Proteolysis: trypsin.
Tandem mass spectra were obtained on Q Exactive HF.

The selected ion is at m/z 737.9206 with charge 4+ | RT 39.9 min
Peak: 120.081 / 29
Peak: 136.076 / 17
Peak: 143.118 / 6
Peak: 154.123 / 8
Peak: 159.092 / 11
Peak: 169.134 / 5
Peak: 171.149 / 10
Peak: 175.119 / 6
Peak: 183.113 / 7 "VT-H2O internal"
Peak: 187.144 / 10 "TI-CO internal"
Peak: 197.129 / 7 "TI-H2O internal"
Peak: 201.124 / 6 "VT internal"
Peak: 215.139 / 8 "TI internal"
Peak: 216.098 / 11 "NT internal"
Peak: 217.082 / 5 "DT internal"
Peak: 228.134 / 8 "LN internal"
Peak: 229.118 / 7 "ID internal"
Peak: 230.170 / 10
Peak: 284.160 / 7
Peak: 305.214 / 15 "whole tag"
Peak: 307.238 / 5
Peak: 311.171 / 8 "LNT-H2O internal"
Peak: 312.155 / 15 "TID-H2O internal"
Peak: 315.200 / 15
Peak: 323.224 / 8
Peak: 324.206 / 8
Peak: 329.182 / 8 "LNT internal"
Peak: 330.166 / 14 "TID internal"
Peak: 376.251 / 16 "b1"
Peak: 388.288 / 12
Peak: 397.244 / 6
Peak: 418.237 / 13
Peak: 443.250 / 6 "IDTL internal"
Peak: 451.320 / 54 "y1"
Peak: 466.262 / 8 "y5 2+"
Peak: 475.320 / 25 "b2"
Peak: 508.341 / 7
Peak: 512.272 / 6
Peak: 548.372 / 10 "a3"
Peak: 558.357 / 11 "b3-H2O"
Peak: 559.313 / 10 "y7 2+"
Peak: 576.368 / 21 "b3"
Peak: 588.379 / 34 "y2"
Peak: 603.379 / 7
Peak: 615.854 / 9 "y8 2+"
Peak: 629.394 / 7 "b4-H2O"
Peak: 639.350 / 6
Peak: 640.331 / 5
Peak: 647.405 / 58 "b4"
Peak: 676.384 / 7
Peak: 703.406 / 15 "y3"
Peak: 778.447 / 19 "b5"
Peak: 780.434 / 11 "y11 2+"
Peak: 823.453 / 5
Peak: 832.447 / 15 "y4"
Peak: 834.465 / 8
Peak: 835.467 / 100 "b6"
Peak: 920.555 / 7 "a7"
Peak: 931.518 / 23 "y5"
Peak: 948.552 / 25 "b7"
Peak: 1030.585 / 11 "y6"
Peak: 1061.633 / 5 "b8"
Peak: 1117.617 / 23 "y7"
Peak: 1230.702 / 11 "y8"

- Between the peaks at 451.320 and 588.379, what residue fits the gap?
  The step is 137.059; histidine (H) has residue mass 137.059 and matches it.

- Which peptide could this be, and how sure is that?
  (+304.21)-AVTAMGILNTIDTLLSVVEDHK(+304.21) (prob. 0.99)

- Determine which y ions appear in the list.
  y1, y2, y3, y4, y5, y6, y7, y8 and y11.

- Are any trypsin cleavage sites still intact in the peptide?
  Count: 0.

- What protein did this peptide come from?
  Importin-7 (Ipo7, Q9EPL8), residues 605 to 626.

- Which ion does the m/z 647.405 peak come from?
  m/z 647.405 is identified as b4, representing the first 4 residues (AVTA), charge 1+.